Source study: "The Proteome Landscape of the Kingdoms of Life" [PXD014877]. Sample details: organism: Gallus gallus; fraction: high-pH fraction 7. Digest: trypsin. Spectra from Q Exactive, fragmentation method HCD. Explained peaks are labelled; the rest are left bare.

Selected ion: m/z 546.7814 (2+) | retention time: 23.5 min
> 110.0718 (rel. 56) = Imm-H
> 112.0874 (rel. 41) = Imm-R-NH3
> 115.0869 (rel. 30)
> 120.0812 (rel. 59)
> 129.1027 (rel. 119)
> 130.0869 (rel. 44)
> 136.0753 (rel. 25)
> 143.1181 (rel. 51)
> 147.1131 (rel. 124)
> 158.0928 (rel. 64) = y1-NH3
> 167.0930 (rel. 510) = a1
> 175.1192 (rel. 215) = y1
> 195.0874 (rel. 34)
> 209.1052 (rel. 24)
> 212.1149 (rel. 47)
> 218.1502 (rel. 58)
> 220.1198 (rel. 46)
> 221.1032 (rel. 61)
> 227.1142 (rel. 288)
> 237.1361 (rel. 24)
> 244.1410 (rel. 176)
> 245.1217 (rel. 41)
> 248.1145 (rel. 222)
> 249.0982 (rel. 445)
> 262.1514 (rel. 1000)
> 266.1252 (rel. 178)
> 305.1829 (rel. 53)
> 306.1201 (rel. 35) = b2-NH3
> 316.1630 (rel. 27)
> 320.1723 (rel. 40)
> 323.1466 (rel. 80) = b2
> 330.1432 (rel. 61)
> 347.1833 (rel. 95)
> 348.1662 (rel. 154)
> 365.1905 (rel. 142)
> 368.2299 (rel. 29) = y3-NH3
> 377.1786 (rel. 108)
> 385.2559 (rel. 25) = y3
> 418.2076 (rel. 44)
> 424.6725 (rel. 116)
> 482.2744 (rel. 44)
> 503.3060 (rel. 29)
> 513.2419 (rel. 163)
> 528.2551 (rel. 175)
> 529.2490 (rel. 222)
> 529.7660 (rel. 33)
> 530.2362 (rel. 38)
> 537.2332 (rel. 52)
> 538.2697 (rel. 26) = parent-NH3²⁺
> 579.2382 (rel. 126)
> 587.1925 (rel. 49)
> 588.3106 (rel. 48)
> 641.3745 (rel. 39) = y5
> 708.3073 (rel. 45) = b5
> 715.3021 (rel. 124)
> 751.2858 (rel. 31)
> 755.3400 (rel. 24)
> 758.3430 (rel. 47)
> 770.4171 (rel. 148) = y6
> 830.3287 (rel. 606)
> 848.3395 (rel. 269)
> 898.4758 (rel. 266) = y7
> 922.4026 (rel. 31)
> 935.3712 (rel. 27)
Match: H[Carbamidomethyl]QEQQPLR (confidence 60%) or [Carbamidomethyl]-HQEQQPLR (confidence 30%)
Too few site-determining ions to place the modification firmly.
From protein: Histone-arginine methyltransferase CARM1 (PRMT4, A0A2D3I4C6)
Observed mass: 1091.548 Da